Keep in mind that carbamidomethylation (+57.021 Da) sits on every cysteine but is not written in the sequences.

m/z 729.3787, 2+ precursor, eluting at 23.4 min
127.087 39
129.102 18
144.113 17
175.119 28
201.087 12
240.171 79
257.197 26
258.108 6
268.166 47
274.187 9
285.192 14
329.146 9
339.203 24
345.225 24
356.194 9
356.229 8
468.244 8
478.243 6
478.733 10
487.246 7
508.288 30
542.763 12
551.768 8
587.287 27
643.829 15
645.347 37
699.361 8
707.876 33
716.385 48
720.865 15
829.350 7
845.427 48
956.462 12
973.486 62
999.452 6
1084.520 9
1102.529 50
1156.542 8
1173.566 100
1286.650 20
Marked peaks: 144.113: a1, 175.119: y1, 201.087: AE internal, 257.197: a2, 258.108: EQ internal, 268.166: b2-NH3, 274.187: y2, 285.192: b2, 329.146: AEQ internal, 339.203: b3-NH3, 345.225: y3, 356.229: b3, 468.244: b4-NH3, 478.243: y8-H2O²⁺, 478.733: y8-NH3²⁺, 487.246: y8²⁺, 508.288: y4, 542.763: y9-H2O²⁺, 551.768: y9²⁺, 587.287: y10²⁺, 643.829: y11²⁺, 645.347: y5, 699.361: y6-NH3, 716.385: y6, 720.865: prec-NH3²⁺, 845.427: y7, 956.462: y8-NH3, 973.486: y8, 1084.520: y9-H2O, 1102.529: y9, 1156.542: y10-NH3, 1173.566: y10, 1286.650: y11
Suggested sequence: (carb)-KLAEQEAHYAVR
Match probability: 0.99
Lower-ranked matches: n/a
Mods: carbamylation on the N-terminus; Formula: C63H100N20O20; Precursor mass error: +0.4 ppm; Matched intensity: 80%; Bonds covered: 11 of 11; Protein: GTPase IMAP family member 4 (GIMAP4, Q9NUV9); Position in protein: 282-293

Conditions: Derived from Homo sapiens. Experimental condition: clinical group: histologically normal; time: adult; material: CD4+ T cells; extract: basic reversed-phase peptide fractionation; method: basic reversed-phase fractionation, LTQ Orbitrap Elite; fraction: 23. Digestion: trypsin. Note that fragmentation was by HCD.